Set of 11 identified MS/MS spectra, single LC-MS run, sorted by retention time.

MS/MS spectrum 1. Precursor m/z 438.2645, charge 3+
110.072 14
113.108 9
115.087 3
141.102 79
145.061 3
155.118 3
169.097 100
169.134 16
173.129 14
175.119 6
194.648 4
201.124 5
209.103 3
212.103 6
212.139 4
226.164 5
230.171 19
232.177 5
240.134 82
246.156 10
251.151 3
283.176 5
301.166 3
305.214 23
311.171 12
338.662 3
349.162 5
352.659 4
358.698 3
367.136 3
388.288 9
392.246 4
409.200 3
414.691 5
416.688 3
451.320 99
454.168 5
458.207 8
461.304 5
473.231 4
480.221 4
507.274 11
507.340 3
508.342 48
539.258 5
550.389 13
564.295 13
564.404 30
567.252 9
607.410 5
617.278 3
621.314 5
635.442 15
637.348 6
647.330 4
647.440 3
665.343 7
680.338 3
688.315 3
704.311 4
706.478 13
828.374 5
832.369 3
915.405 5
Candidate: (+304.21)-SDGTPVK(+304.21) at M+1 (99%)
Intensity explained: 23%; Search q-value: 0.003; Neutral mass: 1311.772 Da (M+1 peak)
What each peak is: y1^2 (226.164), cleaved tag (305.214), b1 (392.246), y1 (451.320), b2 (507.274), y2 (550.389), b3 (564.295), a4 (637.348), b4-18 (647.330), y3 (647.440), b4 (665.343)

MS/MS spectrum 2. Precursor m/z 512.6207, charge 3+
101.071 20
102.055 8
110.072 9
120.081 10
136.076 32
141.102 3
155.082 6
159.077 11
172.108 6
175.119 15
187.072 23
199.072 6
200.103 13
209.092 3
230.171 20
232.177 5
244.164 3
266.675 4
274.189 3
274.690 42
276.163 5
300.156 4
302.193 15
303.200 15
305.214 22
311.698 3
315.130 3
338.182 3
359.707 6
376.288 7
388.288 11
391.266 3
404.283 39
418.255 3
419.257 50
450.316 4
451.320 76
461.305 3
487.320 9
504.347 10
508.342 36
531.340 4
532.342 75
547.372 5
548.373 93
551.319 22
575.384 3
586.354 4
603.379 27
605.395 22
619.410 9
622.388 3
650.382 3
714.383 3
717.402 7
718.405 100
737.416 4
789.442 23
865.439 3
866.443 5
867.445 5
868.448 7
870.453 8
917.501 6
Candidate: (+304.21)-VM(+15.99)YSEPGK(+304.21) at M+1 (99%)
Intensity explained: 30%; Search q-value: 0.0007; Neutral mass: 1534.840 Da (M+1 peak)
What each peak is: imm. E (102.055), imm. Y (136.076), y3^2 (303.200), cleaved tag (305.214), a1 (376.288), b1 (404.283), y1 (451.320), b2-64 (487.320), y2 (508.342), b2 (551.319), y3 (605.395), b3-64 (650.382), b3 (714.383), b4-64 (737.416)

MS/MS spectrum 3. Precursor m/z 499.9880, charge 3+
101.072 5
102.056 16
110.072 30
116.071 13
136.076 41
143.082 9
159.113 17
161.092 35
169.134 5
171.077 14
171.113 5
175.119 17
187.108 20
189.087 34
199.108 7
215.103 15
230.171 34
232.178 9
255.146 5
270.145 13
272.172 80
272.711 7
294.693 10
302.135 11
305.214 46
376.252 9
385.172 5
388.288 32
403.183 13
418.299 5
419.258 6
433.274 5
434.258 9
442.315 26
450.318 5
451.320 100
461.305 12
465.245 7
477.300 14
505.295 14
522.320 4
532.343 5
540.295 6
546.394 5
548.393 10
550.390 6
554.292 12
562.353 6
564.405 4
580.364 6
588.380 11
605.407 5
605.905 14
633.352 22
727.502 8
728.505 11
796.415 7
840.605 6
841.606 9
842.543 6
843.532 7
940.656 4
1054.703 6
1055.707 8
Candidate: TSVDVLK(+304.21)K(+304.21) (99%)
Precursor error: -0.1 ppm; Intensity explained: 34%; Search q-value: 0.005; Neutral mass: 1496.942 Da
What each peak is: a2 (161.092), b2-18 (171.077), b2 (189.087), b3-18 (270.145), internal-SVD (302.135), cleaved tag (305.214), b4-18 (385.172), b4 (403.183), y2^2 (442.315), y1 (451.320), y4^2 (548.393), y5^2 (605.905)

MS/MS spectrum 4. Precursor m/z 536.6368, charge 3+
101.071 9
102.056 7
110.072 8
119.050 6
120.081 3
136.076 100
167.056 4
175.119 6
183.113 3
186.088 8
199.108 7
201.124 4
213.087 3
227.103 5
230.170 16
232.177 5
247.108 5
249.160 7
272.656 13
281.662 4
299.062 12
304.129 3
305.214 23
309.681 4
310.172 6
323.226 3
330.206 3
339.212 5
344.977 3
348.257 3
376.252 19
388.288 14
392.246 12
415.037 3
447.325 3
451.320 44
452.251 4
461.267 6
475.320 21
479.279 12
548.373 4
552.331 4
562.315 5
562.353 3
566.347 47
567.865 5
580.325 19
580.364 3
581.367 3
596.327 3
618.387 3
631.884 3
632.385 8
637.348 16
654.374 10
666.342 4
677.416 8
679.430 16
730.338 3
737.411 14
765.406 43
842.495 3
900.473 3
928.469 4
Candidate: (+304.21)-SSTGQYLDK(+304.21) at M+1 (99%)
Intensity explained: 59%; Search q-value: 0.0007; Neutral mass: 1606.889 Da (M+1 peak)
What each peak is: imm. Q (101.071), imm. Y (136.076), internal-GQ (186.088), cleaved tag (305.214), b1 (392.246), y1 (451.320), b2-18 (461.267), b2 (479.279), a3 (552.331), b3-18 (562.315), y2 (566.347), b3 (580.325), b4 (637.348), y3 (679.430), a5 (737.411), b5 (765.406), y4 (842.495), a6 (900.473), b6 (928.469)

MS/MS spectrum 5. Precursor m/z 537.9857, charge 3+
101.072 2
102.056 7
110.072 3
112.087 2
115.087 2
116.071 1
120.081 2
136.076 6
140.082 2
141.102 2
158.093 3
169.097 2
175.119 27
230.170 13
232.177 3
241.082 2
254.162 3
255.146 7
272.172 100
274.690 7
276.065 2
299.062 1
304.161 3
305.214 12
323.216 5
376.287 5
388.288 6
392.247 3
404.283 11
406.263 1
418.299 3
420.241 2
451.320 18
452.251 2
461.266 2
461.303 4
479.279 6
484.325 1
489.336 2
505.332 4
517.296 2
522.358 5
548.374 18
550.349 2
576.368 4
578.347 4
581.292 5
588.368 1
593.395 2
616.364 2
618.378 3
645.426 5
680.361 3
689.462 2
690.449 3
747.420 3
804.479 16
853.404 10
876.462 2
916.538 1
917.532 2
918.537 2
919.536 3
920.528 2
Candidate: (+304.21)-M(+15.99)EVLQPAAK(+304.21) at M+1 (90%)
Intensity explained: 19%; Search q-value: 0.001; Neutral mass: 1610.935 Da (M+1 peak)
What each peak is: imm. Q (101.072), imm. E (102.056), cleaved tag (305.214), y1 (451.320), b1 (452.251), y2-17 (505.332), b2-64 (517.296), y2 (522.358), y3-17 (576.368), b2 (581.292), y3 (593.395), b3-64 (616.364), b3 (680.361), y4 (690.449)

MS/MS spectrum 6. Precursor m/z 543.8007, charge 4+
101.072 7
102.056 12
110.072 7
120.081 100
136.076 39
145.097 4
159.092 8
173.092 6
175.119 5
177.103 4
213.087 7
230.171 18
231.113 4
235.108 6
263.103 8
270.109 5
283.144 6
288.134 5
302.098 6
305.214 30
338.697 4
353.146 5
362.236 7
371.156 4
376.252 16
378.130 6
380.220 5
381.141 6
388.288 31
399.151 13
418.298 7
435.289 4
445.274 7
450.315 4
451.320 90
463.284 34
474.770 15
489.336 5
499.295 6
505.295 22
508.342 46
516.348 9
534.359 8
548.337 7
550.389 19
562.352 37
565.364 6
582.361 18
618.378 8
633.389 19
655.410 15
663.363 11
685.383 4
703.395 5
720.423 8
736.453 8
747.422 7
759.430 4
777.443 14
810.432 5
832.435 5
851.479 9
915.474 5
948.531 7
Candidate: (+304.21)-GTVASGFTAQPN(+0.98)GEVK(+304.21) (90%)
Precursor error: +0.8 ppm; Intensity explained: 56%; Neutral mass: 2171.174 Da
What each peak is: imm. Q (101.072), imm. E (102.056), imm. F (120.081), internal-TA-28 (145.097), internal-TA (173.092), internal-PN(+0.98) (213.087), internal-PN(+0.98)G (270.109), internal-N(+0.98)GE (302.098), cleaved tag (305.214), b1 (362.236), internal-PN(+0.98)GE (399.151), a2 (435.289), b2-18 (445.274), y1 (451.320), b2 (463.284), y6^2 (474.770), a3 (534.359), y2 (550.389), b3 (562.352), b4 (633.389), b5 (720.423), y4 (736.453), b6-18 (759.430), b6 (777.443), y5 (851.479), y6 (948.531)

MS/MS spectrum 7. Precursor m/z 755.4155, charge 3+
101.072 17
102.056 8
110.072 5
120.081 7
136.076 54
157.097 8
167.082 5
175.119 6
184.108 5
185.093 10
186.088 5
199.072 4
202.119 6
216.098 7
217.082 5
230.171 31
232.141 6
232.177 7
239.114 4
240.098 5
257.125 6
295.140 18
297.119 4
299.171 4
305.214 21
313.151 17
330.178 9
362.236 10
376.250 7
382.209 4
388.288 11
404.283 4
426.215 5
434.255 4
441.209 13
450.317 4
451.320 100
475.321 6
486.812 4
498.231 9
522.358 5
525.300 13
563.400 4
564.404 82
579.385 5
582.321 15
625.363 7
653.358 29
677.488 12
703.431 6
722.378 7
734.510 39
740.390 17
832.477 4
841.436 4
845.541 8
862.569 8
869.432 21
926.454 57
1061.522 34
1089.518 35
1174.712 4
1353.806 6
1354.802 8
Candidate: (+304.21)-GYGASEGYPSQQGIIK(+304.21) at M+1 (99%)
Intensity explained: 80%; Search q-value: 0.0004; Neutral mass: 2263.225 Da (M+1 peak)
What each peak is: imm. Q (101.072), imm. E (102.056), imm. Y (136.076), internal-PS-28 (157.097), internal-PS-18 (167.082), internal-PS (185.093), internal-QG (186.088), internal-SE-18 (199.072), internal-SQ (216.098), internal-SE (217.082), internal-QQ (257.125), internal-PSQ-18 (295.140), internal-QGI (299.171), cleaved tag (305.214), internal-PSQ (313.151), b1 (362.236), internal-PSQQ (441.209), y1 (451.320), internal-PSQQG (498.231), b2 (525.300), y2 (564.404), b3 (582.321), a4 (625.363), b4 (653.358), y3 (677.488), b5-18 (722.378), y4 (734.510), b5 (740.390), a6 (841.436), y5-17 (845.541), y5 (862.569), b6 (869.432), b7 (926.454), a8 (1061.522), b8 (1089.518), y8 (1174.712)

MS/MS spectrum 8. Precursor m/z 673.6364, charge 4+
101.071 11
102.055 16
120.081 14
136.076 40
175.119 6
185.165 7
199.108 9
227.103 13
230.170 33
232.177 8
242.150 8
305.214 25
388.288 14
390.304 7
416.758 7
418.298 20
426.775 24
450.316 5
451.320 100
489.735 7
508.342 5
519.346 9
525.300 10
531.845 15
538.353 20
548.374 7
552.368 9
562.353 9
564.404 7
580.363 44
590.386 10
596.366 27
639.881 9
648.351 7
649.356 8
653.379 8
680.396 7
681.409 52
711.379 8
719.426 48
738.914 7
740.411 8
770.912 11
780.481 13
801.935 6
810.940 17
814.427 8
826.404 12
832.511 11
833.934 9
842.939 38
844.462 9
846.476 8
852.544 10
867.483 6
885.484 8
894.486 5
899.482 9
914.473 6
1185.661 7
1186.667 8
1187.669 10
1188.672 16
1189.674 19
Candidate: (+304.21)-K(+304.21)DPLESM(+15.99)DSGILVTEK(+304.21) at M+1 (99%)
Intensity explained: 44%; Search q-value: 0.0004; Neutral mass: 2690.516 Da (M+1 peak)
What each peak is: imm. E (102.055), cleaved tag (305.214), b2^2 (426.775), y1 (451.320), b4^2 (531.845), y2-18 (562.353), y2 (580.363), b5^2 (596.366), b6^2 (639.881), y3 (681.409), b8^2 (770.912), y4 (780.481), b9^2 (814.427), b10-18^2 (833.934), b10^2 (842.939), b2 (852.544), b11^2 (899.482)

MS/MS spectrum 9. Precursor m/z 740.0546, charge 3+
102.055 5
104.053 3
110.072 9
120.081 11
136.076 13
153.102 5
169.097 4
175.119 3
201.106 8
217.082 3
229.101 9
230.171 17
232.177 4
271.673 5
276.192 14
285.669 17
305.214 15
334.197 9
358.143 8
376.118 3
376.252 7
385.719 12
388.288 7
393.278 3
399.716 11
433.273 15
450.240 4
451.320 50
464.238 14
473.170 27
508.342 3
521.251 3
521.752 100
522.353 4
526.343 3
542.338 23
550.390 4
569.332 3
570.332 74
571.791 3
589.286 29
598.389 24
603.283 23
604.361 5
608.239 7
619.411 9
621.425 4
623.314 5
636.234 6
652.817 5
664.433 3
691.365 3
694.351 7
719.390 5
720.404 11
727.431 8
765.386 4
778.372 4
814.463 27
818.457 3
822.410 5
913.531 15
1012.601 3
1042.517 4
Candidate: (+304.21)-AGHPMEDYVVSEFK(+304.21) at M+1 (99%)
Intensity explained: 72%; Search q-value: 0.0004; Neutral mass: 2217.142 Da (M+1 peak)
What each peak is: imm. E (102.055), imm. M (104.053), imm. H (110.072), imm. F (120.081), imm. Y (136.076), internal-PM-28 (201.106), internal-SE (217.082), internal-PM (229.101), b3^2 (285.669), cleaved tag (305.214), b4^2 (334.197), internal-PME (358.143), internal-MED (376.118), b1 (376.252), b5^2 (399.716), b2 (433.273), y1 (451.320), b6^2 (464.238), internal-PMED (473.170), b7^2 (521.752), a3 (542.338), b3 (570.332), y2 (598.389), b8^2 (603.283), internal-PMEDY (636.234), b9^2 (652.817), y3 (727.431), y4 (814.463), y5 (913.531), y6 (1012.601)

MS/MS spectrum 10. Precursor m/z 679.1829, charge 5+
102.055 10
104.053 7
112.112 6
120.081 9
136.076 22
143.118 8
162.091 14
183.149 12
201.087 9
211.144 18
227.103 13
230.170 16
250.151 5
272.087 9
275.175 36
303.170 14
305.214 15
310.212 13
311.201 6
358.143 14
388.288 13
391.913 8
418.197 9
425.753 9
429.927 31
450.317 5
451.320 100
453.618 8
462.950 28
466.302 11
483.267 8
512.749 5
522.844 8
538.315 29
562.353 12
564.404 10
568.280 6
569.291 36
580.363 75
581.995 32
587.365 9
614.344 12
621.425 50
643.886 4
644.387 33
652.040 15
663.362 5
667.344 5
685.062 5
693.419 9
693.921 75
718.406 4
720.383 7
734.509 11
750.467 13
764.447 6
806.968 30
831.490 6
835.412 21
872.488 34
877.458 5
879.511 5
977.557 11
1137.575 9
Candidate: (+304.21)-GHK(+304.21)IENVPEMPLVVSDSAEAVEK(+304.21) at M+1 (99%)
Intensity explained: 65%; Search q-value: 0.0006; Neutral mass: 3390.878 Da (M+1 peak)
What each peak is: imm. E (102.055), imm. M (104.053), internal-PL-28 (183.149), internal-AE (201.087), internal-PL (211.144), internal-PE (227.103), b2^2 (250.151), cleaved tag (305.214), internal-PLV (310.212), b3^3 (311.201), internal-PEM (358.143), b5^3 (391.913), b6^3 (429.927), y1 (451.320), b7^3 (462.950), b3^2 (466.302), b4^2 (522.844), b9^3 (538.315), y2-18 (562.353), internal-PEMPL (568.280), y2 (580.363), b10^3 (581.995), b5^2 (587.365), b11^3 (614.344), b6^2 (644.387), b12^3 (652.040), internal-PEMPLV (667.344), b13^3 (685.062), b7^2 (693.921), y4 (750.467), b9^2 (806.968), b10^2 (872.488), y5 (879.511), b12^2 (977.557)

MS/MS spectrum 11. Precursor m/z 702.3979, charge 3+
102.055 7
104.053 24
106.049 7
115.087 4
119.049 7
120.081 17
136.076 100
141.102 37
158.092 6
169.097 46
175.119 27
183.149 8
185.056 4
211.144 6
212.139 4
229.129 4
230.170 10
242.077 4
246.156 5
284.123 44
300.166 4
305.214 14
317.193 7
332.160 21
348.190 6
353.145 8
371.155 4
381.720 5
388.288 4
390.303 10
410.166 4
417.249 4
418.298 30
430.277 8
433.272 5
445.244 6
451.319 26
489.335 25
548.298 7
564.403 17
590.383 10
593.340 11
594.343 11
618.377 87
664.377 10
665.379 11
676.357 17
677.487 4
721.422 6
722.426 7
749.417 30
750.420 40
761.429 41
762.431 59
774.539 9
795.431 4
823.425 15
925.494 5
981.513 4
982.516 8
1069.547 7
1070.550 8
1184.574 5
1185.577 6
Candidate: (+304.21)-QDQFYETNPLLK(+304.21) at M+1 (85%)
Intensity explained: 24%; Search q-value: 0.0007; Neutral mass: 2104.172 Da (M+1 peak)
What each peak is: imm. E (102.055), imm. F (120.081), imm. Y (136.076), cleaved tag (305.214), b1 (433.272), y1 (451.319), b2 (548.298), y2 (564.403), b3 (676.357), y3 (677.487), y4 (774.539), a4 (795.431), b4 (823.425)

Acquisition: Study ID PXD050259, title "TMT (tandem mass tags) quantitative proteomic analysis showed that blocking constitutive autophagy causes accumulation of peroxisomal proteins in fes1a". The sample material stems from Arabidopsis thaliana. The study asks how autophagy contributes to acquired thermotolerance in Arabidopsis lacking the HSP70 co-chaperone FES1a. atg7 and atg7 fes1a seedlings were heat-acclimated, exposed to lethal heat stress and allowed to recover for 24 h, with unstressed seedlings as controls, in three biological replicates. Proteomes were compared by TMT quantitative proteomics. Nine-day-old seedlings were lysed in SDT buffer, digested with trypsin by FASP, and 100 µg peptides per sample were TMT-labelled. The pooled peptides were fractionated and analysed by LC-MS/MS on a Q Exactive HF. Sample details: material: seedlings; medium: MS solid medium. Enzymatic digestion was performed using trypsin. Mass spectrometer Q Exactive HF, fragmentation HCD.